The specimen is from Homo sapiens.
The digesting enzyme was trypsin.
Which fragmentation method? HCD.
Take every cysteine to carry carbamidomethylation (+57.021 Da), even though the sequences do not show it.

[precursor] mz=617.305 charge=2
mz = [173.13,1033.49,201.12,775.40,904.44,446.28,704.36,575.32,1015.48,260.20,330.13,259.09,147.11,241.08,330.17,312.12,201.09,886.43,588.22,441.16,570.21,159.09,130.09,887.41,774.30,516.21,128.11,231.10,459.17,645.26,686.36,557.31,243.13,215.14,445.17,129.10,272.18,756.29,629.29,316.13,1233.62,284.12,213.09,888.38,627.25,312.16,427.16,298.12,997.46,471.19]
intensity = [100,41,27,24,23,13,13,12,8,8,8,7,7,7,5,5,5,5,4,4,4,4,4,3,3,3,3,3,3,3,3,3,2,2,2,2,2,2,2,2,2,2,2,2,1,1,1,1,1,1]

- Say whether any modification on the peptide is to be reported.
  Reportable modification: yes; deamidation on Q6.

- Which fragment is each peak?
  147.11 y1
260.20 y2
446.28 y3
575.32 y4
704.36 y5
775.40 y6
904.44 y7
1033.49 y8
201.12 b2
330.17 b3
129.10 y1-H2O
130.09 y1-NH3
557.31 y4-H2O
686.36 y5-H2O
886.43 y7-H2O
887.41 y7-NH3
1015.48 y8-H2O
312.16 b3-H2O
173.13 a2
201.09 int EA
215.14 int LE-CO
231.10 int EE-CO
241.08 int EE-H2O
243.13 int LE
259.09 int EE
298.12 int EW-H2O
312.12 int EEA-H2O
316.13 int EW
330.13 int EEA
427.16 int Q(deam)EW-H2O
445.17 int Q(deam)EW
459.17 int EEAQ(deam)
159.09 immonium W

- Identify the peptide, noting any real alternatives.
  SLEEAQ(deam)EWLK - very high

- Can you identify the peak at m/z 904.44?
  That peak, m/z 904.44, is y7: the last 7 residues (EAQEWLK), charge 1+.

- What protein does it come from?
  Ethylmalonyl-CoA decarboxylase (ECHDC1, Q9NTX5), residues 241 to 250.

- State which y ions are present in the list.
  y1, y2, y3, y4, y5, y6, y7 and y8.

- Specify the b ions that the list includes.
  b2 and b3.